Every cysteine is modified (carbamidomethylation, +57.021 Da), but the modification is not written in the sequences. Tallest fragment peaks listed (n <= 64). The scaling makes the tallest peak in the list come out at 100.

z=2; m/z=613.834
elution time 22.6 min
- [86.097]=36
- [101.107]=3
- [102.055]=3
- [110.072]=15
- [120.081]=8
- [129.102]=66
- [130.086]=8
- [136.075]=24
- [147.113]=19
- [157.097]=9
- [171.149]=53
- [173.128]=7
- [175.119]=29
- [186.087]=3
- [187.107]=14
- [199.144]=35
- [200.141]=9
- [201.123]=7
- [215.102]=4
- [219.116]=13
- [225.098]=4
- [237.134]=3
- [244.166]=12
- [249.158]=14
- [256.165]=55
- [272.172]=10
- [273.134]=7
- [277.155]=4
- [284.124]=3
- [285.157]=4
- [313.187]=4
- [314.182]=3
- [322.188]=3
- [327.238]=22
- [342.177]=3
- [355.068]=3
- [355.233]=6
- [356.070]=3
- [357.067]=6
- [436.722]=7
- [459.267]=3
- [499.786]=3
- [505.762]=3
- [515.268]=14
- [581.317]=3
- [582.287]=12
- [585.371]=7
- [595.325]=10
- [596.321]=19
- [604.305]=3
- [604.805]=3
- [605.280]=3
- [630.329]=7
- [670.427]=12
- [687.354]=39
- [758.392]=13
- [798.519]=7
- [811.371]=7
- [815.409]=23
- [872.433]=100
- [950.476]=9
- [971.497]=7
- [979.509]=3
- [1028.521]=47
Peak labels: [(175.12, "y1"), (459.27, "y4"), (630.33, "y6"), (687.35, "y7"), (758.39, "y8"), (815.41, "y9"), (872.43, "y10"), (436.72, "y10^2"), (971.50, "y11"), (1028.52, "y12"), (199.14, "b2"), (256.17, "b3"), (355.23, "b4"), (171.15, "a2"), (327.24, "a4"), (129.10, "int. VG-CO"), (157.10, "int. VG"), (186.09, "int. NA"), (285.16, "int. NAV"), (313.19, "int. VGVG"), (342.18, "int. GNAV")]
Assignment: VVGVGGAGGNAVNR
Reliability: very high, 99%
Calculated mass: 1225.6527 Da | Matched intensity: 60% | Measured neutral mass: 1225.653 Da

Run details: Digestion was done with trypsin.